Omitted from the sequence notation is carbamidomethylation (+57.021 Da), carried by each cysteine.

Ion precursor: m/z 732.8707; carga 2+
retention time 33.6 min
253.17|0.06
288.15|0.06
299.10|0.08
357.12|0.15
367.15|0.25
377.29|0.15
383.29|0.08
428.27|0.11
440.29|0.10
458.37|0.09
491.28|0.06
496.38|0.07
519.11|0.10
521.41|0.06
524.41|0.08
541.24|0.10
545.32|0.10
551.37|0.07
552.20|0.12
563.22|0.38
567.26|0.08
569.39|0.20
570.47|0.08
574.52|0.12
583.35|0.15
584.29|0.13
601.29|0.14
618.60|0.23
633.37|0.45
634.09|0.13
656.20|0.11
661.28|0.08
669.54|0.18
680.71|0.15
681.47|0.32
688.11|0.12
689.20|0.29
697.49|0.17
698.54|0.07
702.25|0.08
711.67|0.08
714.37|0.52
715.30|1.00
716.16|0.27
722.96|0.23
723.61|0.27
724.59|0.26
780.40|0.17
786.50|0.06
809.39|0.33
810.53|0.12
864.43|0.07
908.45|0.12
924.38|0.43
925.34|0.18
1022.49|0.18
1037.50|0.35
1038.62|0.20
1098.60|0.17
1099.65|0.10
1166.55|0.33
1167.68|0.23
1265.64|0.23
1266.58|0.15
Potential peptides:
1. AQVEIDKNAEGYK (0.99)
Modified residues: none; Theoretical neutral mass: 1463.7256 Da; Share of listed intensity explained: 40%; Bond coverage: 10 of 12; From protein: Menaquinol:cytochrome c reductase cytochrome c subunit (HNR31_001823, A0A7W0BYY7); Protein positions: 173-185; Residues whose order the peaks leave open: G11-K13
Ions assigned: b3 = 299.10, y3 = 367.15, b4 = 428.27, y4 = 496.38, b5-NH3 = 524.41, b5 = 541.24, y5 = 567.26, y11 2+ = 633.37, b6 = 656.20, y6 = 681.47, y12 2+ = 697.49, y7 = 809.39, y7 iso1 = 810.53, y8 = 924.38, y8 iso1 = 925.34, y9 = 1037.50, y9 iso1 = 1038.62, b10 = 1098.60, b10 iso1 = 1099.65, y10 = 1166.55, y10 iso1 = 1167.68, y11 = 1265.64, y11 iso1 = 1266.58

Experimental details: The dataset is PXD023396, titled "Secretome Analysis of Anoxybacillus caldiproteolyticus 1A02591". The material is from Thermaerobacillus caldiproteolyticus. Culture supernatant after 12 h at 55°C in casein medium; proteins precipitated with TCA/acetone, denatured in guanidine-HCl, reduced, alkylated, trypsin digested, ZipTip C18 desalted; LC-MS/MS on LTQ Orbitrap Elite. Sample conditions: strain: 1A02591; material: culture supernatant (secretome); medium: casein medium (0.3% casein, 0.2% yeast extract, artificial seawater, pH 7.5); time: 12 h growth at 55°C; extract: TCA/acetone precipitated proteins, trypsin digest; genome: JAEILW000000000. Proteolytic enzyme: trypsin. Instrument: LTQ Orbitrap Elite (fragmentation by CID). Fragment tolerance: 0.5 m/z.